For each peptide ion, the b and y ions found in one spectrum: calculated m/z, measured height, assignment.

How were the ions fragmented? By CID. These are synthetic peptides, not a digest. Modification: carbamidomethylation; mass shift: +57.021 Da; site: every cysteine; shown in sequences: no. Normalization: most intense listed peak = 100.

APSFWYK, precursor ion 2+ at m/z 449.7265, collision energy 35
147.113	1	y1
169.097	12	b2
256.129	1	b3
310.176	2	y2
322.166	1	y4(2+)
365.682	5	y5(2+)
403.198	1	b4
414.208	100	y6(2+)
496.255	7	y3
589.277	1	b5
643.324	5	y4
730.356	41	y5
752.340	2	b6
827.409	5	y6

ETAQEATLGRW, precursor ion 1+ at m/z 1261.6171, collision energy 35
361.198	1	y2
418.220	2	y3
531.304	6	y4
559.236	2	b5
630.273	2	b6
632.352	5	y5
703.389	82	y6
731.321	2	b7
832.431	5	y7
844.405	2	b8
901.426	2	b9
960.490	6	y8
1031.527	25	y9
1057.527	100	b10
1132.575	94	y10

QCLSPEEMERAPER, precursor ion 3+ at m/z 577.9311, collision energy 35
175.119	1	y1
201.111	1	y3(2+)
289.096	2	b2
304.162	1	y2
314.680	3	y5(2+)
379.201	1	y6(2+)
401.214	1	y3
402.181	2	b3
444.721	9	y7(2+)
472.251	22	y4
489.213	2	b4
509.243	8	y8(2+)
573.764	1	y9(2+)
586.265	1	b5
622.290	100	y10(2+)
628.353	1	y5
665.806	55	y11(2+)
666.290	55	b11(2+)
714.816	1	b12(2+)
715.308	1	b6
722.348	29	y12(2+)
757.395	1	y6
779.337	2	b13(2+)
802.364	2	y13(2+)
844.351	2	b7
888.436	1	y7
975.391	1	b8
1017.478	1	y8
1104.434	1	b9